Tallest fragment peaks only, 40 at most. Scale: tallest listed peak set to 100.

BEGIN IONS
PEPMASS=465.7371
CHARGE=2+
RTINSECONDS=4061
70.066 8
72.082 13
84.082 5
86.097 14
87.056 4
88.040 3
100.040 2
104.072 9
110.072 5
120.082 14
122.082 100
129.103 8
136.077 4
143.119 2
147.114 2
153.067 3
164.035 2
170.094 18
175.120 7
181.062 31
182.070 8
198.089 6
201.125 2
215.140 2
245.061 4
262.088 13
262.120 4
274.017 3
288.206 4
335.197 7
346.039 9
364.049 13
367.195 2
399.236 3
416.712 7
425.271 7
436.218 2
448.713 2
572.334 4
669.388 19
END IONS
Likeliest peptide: NM(ox)PFHIR - 99%
Molecular formula: C41H63N13O10S | Precursor mass error: +5.9 ppm | Matched intensity: 29% | Bond coverage: 4 of 6 | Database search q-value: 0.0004 | Source protein: Putative vitellogenin-1 (A0A4D5RGV6) | Precursor neutral mass: 929.460 Da | Order not fixed by the main ion series: N1-M2, F4-H5
Labelled peaks: 70.066 (immonium P), 86.097 (immonium L/I), 87.056 (a(1)), 110.072 (immonium H), 120.082 (immonium F), 175.120 (y(1)), 198.089 (b(2)-CH4SO), 245.061 (b(2)-NH3), 262.088 (b(2)), 288.206 (y(2)), 335.197 (y(5)²⁺), 572.334 (y(4)), 669.388 (y(5))

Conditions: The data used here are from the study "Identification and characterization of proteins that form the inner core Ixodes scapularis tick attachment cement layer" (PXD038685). Species listed for the study: Ixodes scapularis and Oryctolagus cuniculus. The sample: extract: urea protein extract, trypsin digest. Peptides were produced with trypsin as the protease. The instrument in this experiment was Q Exactive HF.